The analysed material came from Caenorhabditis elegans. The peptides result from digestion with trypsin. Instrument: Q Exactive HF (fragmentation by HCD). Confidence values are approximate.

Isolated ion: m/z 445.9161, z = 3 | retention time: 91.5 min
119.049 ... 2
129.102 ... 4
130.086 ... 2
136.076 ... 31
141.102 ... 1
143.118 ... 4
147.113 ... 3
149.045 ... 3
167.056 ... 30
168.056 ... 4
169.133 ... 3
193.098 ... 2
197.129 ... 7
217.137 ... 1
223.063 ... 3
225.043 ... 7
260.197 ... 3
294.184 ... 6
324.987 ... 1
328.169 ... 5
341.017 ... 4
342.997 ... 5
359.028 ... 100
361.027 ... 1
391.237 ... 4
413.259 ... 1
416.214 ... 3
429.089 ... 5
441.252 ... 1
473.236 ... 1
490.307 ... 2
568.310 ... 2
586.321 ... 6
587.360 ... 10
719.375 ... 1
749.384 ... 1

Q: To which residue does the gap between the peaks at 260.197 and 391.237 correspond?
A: It works out to 131.040, which fits methionine (M) (residue mass 131.040).

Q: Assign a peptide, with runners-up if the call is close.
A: {"KSAEIGYPVMLK": "near certain, 99%"}

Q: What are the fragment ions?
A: y1-H2O at 129.102; y1-NH3 at 130.086; imm. Y at 136.076; y1 at 147.113; y2 at 260.197; y5^2+ at 294.184; internal PVM at 328.169; y3 at 391.237; b4 at 416.214; internal PVML at 441.252; y4 at 490.307; b6-H2O at 568.310; b6 at 586.321; y5 at 587.360; b7 at 749.384

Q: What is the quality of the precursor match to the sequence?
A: Taking 445.9162 as the calculated m/z, the error equals -0.3 ppm.

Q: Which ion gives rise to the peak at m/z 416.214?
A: The ion b4 gives the peak at m/z 416.214; it corresponds to the first 4 residues (KSAE), charge 1+.

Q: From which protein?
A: Methylcrotonoyl-CoA carboxylase subunit alpha, mitochondrial (mccc-1, O45430), residues 164 to 175.